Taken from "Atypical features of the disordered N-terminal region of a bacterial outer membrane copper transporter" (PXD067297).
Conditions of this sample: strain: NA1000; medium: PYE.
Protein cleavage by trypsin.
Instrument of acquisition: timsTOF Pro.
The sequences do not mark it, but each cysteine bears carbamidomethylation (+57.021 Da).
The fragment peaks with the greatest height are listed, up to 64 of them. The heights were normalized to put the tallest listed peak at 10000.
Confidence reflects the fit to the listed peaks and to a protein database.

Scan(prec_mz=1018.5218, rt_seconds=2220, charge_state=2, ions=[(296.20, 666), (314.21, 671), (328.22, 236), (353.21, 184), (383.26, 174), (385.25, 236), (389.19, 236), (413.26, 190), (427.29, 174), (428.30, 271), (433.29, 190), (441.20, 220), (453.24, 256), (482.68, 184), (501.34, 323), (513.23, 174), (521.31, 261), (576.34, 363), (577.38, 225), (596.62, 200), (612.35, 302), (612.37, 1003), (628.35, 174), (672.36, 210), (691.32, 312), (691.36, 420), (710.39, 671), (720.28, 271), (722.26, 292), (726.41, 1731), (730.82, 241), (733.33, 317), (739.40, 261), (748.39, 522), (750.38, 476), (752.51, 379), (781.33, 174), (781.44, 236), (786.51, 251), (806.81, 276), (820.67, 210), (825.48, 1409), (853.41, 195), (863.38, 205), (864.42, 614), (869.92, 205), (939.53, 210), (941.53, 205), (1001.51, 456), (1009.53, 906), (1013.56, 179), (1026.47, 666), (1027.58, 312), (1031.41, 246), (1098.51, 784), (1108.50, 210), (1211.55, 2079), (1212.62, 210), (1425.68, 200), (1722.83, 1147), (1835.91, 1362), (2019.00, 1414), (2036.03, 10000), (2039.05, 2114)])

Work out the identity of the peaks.
y6 = 576.34, y7 +D = 691.36, y8 +G = 748.39, y10 +YD = 1026.47, y12 +NA = 1211.55, y17 = 1722.83, y18 +L = 1835.91, b3 +VTL = 314.21, b4 +L = 427.29, b6 +GQ = 612.37, b7 +N = 726.41, b8 +V = 825.48, b9 +N = 939.53, y17-NH3++ = 853.41, b3-H2O = 296.20, parent-H2O++ = 1009.53, parent = 2036.03, int(TLL) = 328.22, int(TLLG) = 385.25

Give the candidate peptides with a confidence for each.
VTLLGQNVNAYDGDGSTLAK
Reliability: 99%